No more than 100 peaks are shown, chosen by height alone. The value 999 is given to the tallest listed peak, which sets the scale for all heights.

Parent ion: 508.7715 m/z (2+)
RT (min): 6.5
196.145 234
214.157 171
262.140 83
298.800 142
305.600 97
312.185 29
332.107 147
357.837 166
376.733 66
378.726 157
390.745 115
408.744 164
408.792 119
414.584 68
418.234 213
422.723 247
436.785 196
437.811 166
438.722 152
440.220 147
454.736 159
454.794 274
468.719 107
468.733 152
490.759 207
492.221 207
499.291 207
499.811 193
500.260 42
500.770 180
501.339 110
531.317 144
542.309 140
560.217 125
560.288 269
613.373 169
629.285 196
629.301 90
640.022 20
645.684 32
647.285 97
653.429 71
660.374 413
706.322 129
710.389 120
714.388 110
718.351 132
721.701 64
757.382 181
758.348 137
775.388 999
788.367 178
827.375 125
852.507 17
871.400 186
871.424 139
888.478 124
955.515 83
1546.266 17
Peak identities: a2 = 214.157; y2 = 262.140; y3 = 418.234; precursor-17(2+) = 500.260; y4 = 531.317; y5 = 660.374; y6-18 = 757.382; y6 = 775.388; y7 = 888.478
Sequences that fit:
  QIDEIRDK - 99%
Modifications: none
Theoretical neutral mass: 1015.5298 Da
Mass error: -1.4 ppm
Species: Bos taurus
Measured neutral mass: 1015.528 Da
Order not shown by the fragments: D7-K8

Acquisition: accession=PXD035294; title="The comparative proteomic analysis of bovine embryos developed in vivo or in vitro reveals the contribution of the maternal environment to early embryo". In terms of species, the sample is from Bos taurus. Sample details: material: pool of 4 embryos; time: blastocyst. Protease used: trypsin. The measurements were made on timsTOF.